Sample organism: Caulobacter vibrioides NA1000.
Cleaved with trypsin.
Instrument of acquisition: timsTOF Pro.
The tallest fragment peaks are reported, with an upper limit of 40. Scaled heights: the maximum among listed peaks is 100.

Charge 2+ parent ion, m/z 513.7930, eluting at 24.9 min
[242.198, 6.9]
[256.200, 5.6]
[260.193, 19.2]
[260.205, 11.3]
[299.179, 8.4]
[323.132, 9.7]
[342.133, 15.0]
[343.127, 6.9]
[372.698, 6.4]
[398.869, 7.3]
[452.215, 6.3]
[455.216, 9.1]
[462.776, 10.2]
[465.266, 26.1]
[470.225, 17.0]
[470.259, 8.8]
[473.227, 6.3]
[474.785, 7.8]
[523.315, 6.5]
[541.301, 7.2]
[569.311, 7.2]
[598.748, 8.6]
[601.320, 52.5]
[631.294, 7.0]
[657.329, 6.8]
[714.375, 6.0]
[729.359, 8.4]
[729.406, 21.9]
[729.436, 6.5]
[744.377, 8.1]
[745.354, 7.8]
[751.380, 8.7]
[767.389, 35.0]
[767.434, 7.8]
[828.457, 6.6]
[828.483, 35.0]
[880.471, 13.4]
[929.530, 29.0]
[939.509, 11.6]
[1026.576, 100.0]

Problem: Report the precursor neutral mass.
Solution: Result 1025.571 Da; calc: (m/z − 1.00728) × 2.

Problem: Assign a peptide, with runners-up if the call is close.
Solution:
1) PTVKPEDLK	0.99

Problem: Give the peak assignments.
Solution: 260.193 y(2) | 601.320 y(5) | 729.406 y(6) | 828.483 y(7) | 929.530 y(8) | 465.266 y(8)++ | 523.315 b(5) | 767.389 b(7) | 880.471 b(8) | 1026.576 parent

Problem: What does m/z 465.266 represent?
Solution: The peak at m/z 465.266 belongs to y(8)++, i.e. the last 8 residues (TVKPEDLK), charge 2+.